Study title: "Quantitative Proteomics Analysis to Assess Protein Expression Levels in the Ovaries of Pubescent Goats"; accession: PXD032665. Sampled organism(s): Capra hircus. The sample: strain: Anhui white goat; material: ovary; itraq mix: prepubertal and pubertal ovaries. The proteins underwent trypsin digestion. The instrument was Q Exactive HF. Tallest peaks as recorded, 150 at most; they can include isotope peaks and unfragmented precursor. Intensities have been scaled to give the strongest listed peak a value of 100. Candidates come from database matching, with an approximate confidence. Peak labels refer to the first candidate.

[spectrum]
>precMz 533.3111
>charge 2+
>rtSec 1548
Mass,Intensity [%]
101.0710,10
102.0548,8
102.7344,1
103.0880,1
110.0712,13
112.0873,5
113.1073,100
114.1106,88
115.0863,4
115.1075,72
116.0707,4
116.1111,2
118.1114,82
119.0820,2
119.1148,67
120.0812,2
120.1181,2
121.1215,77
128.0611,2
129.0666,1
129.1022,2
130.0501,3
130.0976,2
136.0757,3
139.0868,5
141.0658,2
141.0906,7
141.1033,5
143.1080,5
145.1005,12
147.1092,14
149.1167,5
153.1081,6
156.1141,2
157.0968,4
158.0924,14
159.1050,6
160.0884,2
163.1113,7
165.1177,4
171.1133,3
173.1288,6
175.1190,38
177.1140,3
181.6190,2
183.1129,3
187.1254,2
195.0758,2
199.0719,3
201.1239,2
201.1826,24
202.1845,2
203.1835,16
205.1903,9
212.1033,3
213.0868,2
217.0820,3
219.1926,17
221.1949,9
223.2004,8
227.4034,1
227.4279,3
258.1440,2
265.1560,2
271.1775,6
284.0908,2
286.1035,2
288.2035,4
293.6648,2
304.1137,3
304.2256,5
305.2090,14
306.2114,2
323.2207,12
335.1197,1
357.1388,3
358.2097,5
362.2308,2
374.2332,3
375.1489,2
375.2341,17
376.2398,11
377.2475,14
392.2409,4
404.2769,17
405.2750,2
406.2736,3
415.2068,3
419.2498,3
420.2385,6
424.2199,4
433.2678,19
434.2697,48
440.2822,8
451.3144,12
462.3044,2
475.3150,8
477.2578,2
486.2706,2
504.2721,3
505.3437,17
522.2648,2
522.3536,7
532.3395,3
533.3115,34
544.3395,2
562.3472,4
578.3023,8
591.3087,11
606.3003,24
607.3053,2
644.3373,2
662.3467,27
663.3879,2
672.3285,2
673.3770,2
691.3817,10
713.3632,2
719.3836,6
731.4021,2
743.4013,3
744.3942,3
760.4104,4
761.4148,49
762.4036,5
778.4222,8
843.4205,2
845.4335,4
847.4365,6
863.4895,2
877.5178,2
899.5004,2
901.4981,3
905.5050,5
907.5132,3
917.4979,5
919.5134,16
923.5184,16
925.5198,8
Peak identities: [(175.1190, "y1"), (288.2035, "y2"), (375.2341, "y3"), (504.2721, "y4"), (591.3087, "y5"), (662.3467, "y6"), (404.2769, "b1"), (475.3150, "b2"), (562.3472, "b3"), (691.3817, "b4"), (778.4222, "b5"), (158.0924, "y1-NH3"), (271.1775, "y2-NH3"), (358.2097, "y3-NH3"), (486.2706, "y4-H2O"), (644.3373, "y6-H2O"), (544.3395, "b3-H2O"), (673.3770, "b4-H2O"), (760.4104, "b5-H2O"), (533.3115, "prec^2"), (286.1035, "int(SES-H2O)"), (304.1137, "int(SES)"), (375.1489, "int(ASES)"), (102.0548, "imm(E)"), (112.0873, "imm(R-NH3)"), (305.2090, "cleaved tag"), (113.1073, "tag reporter"), (114.1106, "tag reporter"), (115.1075, "tag reporter"), (116.1111, "tag reporter"), (118.1114, "tag reporter"), (119.1148, "tag reporter"), (120.1181, "tag reporter"), (121.1215, "tag reporter"), (306.2114, "cleaved tag iso1")]
Peptide: (itraq8)-VASESLR (99%)
Calculated monoisotopic mass: 1064.6133 Da; Precursor mass error: -5.3 ppm; Bonds covered: 6 of 6